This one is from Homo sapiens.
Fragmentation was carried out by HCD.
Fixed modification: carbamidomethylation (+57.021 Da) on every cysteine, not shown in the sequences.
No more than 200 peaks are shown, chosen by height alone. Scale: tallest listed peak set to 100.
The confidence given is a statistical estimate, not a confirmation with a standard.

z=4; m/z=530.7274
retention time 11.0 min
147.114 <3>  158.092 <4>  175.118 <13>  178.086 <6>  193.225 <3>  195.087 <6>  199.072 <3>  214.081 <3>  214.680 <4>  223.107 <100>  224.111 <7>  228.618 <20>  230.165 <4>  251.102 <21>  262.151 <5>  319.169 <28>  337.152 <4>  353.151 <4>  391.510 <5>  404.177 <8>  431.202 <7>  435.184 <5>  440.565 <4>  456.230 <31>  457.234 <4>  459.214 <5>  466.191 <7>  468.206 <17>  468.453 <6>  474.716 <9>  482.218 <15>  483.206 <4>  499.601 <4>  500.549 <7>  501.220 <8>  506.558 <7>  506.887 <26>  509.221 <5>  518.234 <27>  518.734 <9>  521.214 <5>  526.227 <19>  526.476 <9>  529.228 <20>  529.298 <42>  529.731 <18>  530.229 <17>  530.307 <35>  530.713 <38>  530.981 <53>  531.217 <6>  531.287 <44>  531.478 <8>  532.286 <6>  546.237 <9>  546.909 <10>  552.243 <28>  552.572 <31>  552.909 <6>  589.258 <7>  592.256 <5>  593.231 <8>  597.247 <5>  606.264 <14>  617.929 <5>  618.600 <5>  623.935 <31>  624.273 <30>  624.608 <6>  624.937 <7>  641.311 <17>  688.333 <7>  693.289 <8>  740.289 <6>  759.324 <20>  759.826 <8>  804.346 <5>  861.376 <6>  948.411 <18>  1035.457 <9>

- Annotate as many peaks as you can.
  223.107 (a2); 623.935 (y19+++); 552.572 (y17+++ iso1); 456.230 (y4); 624.273 (y19+++ iso1); 319.169 (y3); 552.243 (y17+++); 518.234 (y10++); 251.102 (b2); 228.618 (y4++); 759.324 (y16++); 526.227 (parent-H2O++++); 948.411 (y9); 468.206 (y19++++); 641.311 (y6); 606.264 (y12-H2O++); 175.118 (y1); 518.734 (y10++ iso1); 1035.457 (y10); 526.476 (parent-NH3++++); 474.716 (y9++); 759.826 (y16++ iso1); 431.202 (y8++); 506.558 (y16+++); 224.111 (a2 iso1); 466.191 (b4); 624.937 (y19+++ iso3); 552.909 (y17+++ iso2); 740.289 (b15++); 468.453 (y19++++ iso1); 624.608 (y19+++ iso2); 195.087 (int. HG); 509.221 (y10-H2O++); 262.151 (y2); 391.510 (y11+++); 457.234 (y4 iso1); 158.092 (y1-NH3)

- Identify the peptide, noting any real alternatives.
  - SYSQHGSGSGHSSGYGQHGSR [confident]